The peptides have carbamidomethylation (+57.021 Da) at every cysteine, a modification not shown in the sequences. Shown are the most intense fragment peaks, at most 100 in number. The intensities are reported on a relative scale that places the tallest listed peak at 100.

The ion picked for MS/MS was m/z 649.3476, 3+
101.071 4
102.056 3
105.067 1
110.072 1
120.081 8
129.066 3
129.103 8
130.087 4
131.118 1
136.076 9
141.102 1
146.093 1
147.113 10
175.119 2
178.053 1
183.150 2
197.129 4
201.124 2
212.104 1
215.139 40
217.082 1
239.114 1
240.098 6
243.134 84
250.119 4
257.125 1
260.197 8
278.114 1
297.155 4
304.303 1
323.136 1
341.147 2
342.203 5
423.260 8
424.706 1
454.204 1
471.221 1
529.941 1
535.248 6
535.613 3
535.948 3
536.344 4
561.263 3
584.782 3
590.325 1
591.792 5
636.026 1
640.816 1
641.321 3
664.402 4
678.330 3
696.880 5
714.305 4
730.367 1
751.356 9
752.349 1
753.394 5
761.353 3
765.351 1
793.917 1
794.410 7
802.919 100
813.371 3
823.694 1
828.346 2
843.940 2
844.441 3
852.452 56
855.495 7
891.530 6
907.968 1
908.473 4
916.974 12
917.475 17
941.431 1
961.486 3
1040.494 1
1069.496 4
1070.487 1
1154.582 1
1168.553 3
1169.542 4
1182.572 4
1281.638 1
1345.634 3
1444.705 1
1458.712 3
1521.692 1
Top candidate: LEVPDRTEDNLQIYLK (very strong, 99%)
PTMs: none
Theoretical neutral mass: 1945.0157 Da
Mass error: +2.7 ppm
Bonds covered: 11 of 15
Protein: Transcription factor E2F2 (E2F2, Q14209)
Position in protein: 277-292
Observed mass: 1945.021 Da
Assignments: 101.071 [Q immonium], 102.056 [E immonium], 129.103 [y1-H2O], 130.087 [y1-NH3], 136.076 [Y immonium], 147.113 [y1], 197.129 [int(VP)], 215.139 [a2], 243.134 [b2], 260.197 [y2], 342.203 [b3], 423.260 [y3], 471.221 [int(DNLQ)], 535.613 [y13+++], 535.948 [y13+++ 13C], 536.344 [y4], 664.402 [y5], 696.880 [y11++], 714.305 [int(PDRTED)], 793.917 [y13-H2O++], 794.410 [b7-NH3], 802.919 [y13++], 843.940 [y14-NH3++], 844.441 [y14-NH3++ 13C], 852.452 [y14++], 891.530 [y7], 907.968 [y15-H2O++], 916.974 [y15++], 917.475 [y15++ 13C], 1169.542 [b10]

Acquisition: The sample was taken from Homo sapiens. Experimental condition: strain: U2OS; material: cells; method: Q Exactive HF; fraction: F3. The proteins had been digested by trypsin. The method of fragmentation was HCD.